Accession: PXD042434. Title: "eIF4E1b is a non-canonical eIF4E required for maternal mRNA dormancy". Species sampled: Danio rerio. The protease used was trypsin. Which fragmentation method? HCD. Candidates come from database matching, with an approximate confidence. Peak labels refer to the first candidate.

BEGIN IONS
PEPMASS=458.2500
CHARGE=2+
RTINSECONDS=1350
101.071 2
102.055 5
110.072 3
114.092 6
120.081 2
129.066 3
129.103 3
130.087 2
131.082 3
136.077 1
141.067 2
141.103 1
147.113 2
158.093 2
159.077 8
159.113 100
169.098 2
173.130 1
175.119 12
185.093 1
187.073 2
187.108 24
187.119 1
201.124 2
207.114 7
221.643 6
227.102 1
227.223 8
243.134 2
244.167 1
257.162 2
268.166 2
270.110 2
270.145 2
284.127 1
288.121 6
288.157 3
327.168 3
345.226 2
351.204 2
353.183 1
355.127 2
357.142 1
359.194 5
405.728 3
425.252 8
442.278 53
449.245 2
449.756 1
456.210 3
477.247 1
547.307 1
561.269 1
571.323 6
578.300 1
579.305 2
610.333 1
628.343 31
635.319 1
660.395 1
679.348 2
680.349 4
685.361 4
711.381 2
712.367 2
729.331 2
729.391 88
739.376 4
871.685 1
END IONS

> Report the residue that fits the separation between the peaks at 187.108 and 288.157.
Difference 101.049, in line with threonine (T) (residue mass 101.048).

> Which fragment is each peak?
y1 +R 175.119, y3 +AV 345.226, y4 +P 442.278, y4++ 221.643, y5 +E 571.323, y6 +G 628.343, y7 +T 729.391, b2 +SV 187.108, b3 +T 288.157, y1-NH3 158.093, y2-NH3 257.162, y4-NH3 425.252, y6-H2O 610.333, y7-H2O 711.381, y7-NH3 712.367, y8-H2O++ 405.728, b2-H2O 169.098, b3-H2O 270.145, b4-H2O 327.168, b5-H2O 456.210, a2 159.113, p-H2O++ 449.245, int. TG-CO 131.082, int. TG-H2O 141.067, int. TG 159.077, int. VT-CO 173.130, int. GE 187.073, int. VT 201.124, int. EP 227.102, int. PAV 268.166, int. TGE-H2O 270.110, int. GEP 284.127, int. TGE 288.121, immonium E 102.055

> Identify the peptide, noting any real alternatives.
SVTGEPAVR - very high